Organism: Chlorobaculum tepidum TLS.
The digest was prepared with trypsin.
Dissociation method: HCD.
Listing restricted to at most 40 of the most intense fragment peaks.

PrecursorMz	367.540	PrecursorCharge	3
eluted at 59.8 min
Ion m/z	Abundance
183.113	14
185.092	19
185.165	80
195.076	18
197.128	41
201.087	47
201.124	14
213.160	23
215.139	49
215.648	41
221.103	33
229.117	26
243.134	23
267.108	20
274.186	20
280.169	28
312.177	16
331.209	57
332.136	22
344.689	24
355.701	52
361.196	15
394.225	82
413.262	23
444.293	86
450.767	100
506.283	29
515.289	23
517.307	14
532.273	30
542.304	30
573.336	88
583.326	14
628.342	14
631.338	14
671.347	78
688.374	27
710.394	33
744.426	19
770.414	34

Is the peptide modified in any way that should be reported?
None.

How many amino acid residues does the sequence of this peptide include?
It contains 9 residues.

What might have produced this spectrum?
1. AELVEEVRR	very strong

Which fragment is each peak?
y3++ = 215.648, y4++ = 280.169, y5 = 688.374, y5++ = 344.689, y6++ = 394.225, y7++ = 450.767, y8++ = 515.289, b2 = 201.087, y3-NH3 = 413.262, y4-NH3 = 542.304, y5-NH3 = 671.347, y6-NH3 = 770.414, y8-H2O++ = 506.283
Apparently also in the isolation window: LEM[Oxidation]HELGVR, charge 3, m/z 367.19; its peaks: b2 = 243.134, y2 = 274.186, y3 = 331.209, y4 = 444.293, y5 = 573.336, y6 = 710.394